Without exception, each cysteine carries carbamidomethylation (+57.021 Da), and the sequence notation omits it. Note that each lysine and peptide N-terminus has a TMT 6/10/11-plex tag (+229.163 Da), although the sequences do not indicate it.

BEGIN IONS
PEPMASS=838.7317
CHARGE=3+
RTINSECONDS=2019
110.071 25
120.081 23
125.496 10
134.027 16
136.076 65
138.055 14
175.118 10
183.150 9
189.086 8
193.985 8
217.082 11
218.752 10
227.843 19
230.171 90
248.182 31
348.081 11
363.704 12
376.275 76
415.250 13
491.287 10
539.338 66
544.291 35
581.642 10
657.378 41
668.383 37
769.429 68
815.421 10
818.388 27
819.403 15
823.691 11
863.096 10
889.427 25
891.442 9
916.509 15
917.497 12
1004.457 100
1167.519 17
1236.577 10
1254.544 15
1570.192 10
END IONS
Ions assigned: -
Candidate: no confident match

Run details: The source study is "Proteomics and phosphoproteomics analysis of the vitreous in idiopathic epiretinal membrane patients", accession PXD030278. Sample source (organism): Homo sapiens. Sample conditions: material: vitreous humor. Proteins were digested with trypsin. Precursors were fragmented using HCD; instrument: Orbitrap Exploris 480.